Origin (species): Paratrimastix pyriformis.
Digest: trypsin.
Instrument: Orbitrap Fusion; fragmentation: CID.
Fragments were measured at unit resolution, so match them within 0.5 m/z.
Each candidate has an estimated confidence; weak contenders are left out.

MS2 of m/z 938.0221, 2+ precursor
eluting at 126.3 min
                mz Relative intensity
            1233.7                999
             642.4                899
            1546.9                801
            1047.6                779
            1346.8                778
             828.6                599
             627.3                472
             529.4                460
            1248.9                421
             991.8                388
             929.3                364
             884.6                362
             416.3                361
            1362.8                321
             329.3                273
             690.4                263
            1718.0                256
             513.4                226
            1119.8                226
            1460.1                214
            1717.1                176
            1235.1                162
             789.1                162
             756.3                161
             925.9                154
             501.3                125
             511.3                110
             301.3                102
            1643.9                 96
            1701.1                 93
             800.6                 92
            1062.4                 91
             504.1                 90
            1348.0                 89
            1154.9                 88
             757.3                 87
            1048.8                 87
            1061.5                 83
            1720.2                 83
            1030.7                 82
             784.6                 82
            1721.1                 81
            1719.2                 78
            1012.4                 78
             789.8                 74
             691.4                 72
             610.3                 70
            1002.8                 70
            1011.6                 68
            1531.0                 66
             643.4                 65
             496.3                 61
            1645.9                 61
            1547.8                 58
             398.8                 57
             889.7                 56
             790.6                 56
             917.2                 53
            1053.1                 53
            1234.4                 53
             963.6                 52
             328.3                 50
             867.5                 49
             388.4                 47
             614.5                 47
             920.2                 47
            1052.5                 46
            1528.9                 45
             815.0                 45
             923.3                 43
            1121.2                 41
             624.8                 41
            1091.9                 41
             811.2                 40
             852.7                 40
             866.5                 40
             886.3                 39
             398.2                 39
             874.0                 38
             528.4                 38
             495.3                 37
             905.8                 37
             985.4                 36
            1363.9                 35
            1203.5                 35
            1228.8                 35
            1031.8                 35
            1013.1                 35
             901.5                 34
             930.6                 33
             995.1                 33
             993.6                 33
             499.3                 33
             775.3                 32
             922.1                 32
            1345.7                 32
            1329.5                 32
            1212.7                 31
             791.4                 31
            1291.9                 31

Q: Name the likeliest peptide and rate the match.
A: [+229.1629]-VSILWYQENPAIGR
How sure: 0.99
Alternatives: none in contention

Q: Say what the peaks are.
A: a1 301.3 | y3-NH3 328.3 | b1 329.3 | a2 388.4 | y4 or b2 416.3 | y5-NH3 496.3 | a3 501.3 | b3-H2O 511.3 | y5 513.4 | b3 529.4 | a4 614.5 | y6 627.3 | b4 642.4 | b4 13C 643.4 | y7 756.3 | y7 13C 757.3 | a5 800.6 | b5 828.6 | y8-H2O 866.5 | y8-NH3 867.5 | y8 884.6 | p-H2O++ 929.3 | a6 963.6 | b6 991.8 | y9-NH3 1030.7 | y9-NH3 13C 1031.8 | y9 1047.6 | b7 1119.8 | y10 1233.7 | b8 1248.9 | b9-NH3 1345.7 | y11 1346.8 | y11 13C 1348.0 | b9 1362.8 | b9 13C 1363.9 | y12 or b10 1460.1 | y13-H2O 1528.9 | b11 1531.0 | y13 1546.9 | y13 13C 1547.8 | b12 1643.9 | b13 1701.1

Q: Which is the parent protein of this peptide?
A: Uncharacterized protein (PAPYR_6715, A0ABQ8UEH8), residues 220 to 233.